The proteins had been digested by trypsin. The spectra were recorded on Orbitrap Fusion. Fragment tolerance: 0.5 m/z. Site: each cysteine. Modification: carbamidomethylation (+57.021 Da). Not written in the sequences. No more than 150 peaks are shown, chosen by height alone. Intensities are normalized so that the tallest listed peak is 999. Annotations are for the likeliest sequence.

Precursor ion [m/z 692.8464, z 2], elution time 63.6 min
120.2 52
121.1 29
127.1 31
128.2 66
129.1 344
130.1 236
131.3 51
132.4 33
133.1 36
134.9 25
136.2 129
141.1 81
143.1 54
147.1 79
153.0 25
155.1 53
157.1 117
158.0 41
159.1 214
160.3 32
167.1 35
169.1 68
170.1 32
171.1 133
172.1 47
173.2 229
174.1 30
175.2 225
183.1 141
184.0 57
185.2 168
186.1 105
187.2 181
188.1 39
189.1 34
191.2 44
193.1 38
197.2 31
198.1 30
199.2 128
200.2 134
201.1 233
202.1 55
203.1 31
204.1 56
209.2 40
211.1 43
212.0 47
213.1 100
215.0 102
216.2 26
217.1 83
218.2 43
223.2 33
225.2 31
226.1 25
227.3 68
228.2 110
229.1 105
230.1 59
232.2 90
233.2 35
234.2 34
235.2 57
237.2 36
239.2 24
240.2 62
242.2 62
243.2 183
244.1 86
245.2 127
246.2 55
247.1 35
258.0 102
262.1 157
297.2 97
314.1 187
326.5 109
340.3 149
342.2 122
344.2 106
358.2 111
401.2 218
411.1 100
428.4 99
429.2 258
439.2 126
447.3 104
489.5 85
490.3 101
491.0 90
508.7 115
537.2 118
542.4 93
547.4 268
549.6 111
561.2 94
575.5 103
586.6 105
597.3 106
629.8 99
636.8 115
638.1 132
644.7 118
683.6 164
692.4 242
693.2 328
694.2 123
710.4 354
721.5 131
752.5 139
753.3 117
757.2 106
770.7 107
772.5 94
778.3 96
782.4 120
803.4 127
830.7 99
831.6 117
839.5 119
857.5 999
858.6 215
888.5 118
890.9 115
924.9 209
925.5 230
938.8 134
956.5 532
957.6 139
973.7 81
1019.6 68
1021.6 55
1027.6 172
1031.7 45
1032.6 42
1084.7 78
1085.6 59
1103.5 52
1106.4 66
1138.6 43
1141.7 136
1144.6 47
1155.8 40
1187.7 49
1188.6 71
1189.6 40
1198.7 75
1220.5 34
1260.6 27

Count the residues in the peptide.
Number of residues: 14.

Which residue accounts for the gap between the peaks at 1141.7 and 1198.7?
That is a gap of 57.0, so it matches glycine (G) (residue mass 57.0).

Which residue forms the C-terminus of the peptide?
Arginine, written R.

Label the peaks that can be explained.
| m/z | ion |
|---|---|
| 175.2 | y1 |
| 262.1 | y2 |
| 547.4 | y5 |
| 710.4 | y6 |
| 857.5 | y7 |
| 956.5 | y8 |
| 1027.6 | y9 |
| 1084.7 | y10 |
| 1141.7 | y11 |
| 1198.7 | y12 |
| 187.2 | b2 |
| 244.1 | b3 |
| 358.2 | b5 |
| 429.2 | b6 |
| 925.5 | b10 |
| 157.1 | y1-H2O |
| 245.2 | y2-NH3 |
| 344.2 | y3-NH3 |
| 839.5 | y7-H2O |
| 169.1 | b2-H2O |
| 340.3 | b5-H2O |
| 411.1 | b6-H2O |
| 159.1 | a2 |
| 401.2 | a6 |
| 120.2 | immonium F |
| 136.2 | immonium Y |
| 858.6 | y7 M+1 |
| 957.6 | y8 M+1 |
| 1085.6 | y10 M+1 |

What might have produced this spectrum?
ADGGGAVFYSVVSR
Confidence: 99%
Other contenders: nothing close

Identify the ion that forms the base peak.
The ion y7 gives the peak at m/z 857.5; it corresponds to the last 7 residues (FYSVVSR), charge 1+.